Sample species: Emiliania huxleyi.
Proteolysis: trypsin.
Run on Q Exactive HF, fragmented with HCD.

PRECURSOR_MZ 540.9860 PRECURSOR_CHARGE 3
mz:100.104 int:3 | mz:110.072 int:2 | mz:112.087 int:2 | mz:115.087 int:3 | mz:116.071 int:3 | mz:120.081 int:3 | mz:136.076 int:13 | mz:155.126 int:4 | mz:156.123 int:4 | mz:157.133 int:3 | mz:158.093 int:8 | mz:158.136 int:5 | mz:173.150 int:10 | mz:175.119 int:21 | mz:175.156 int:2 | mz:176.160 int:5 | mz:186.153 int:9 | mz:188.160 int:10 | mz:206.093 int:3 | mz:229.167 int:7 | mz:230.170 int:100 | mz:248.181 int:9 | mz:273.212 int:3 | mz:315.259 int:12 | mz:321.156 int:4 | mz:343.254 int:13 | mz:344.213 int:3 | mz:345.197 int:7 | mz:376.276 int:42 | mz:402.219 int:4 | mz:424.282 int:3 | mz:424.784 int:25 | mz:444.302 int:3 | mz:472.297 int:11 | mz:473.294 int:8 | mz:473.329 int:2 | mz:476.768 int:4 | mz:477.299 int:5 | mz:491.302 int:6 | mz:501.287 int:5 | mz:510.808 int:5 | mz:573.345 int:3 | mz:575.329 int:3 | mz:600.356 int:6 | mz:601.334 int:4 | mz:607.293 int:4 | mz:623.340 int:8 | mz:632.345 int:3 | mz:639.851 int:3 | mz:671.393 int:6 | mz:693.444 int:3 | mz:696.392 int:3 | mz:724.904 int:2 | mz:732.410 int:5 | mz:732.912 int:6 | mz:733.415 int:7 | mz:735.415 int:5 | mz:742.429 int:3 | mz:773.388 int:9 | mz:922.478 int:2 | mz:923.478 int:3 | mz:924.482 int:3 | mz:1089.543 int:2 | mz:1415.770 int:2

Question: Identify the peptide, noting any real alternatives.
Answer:
#1 [+229.1629]-LEEGDK[+229.1629]DK[+229.1629] (99%)

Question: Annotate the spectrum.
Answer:
y1 376.276
y2 491.302
y3 2+ 424.784
y5 2+ 510.808
y6 2+ 575.329
y7 2+ 639.851
b1 343.254
b2 472.297
b3 601.334
b5 773.388
b7 2+ 623.340
y2-H2O 473.294
a1 315.259
a2 444.302
a3 573.345
whole tag 230.170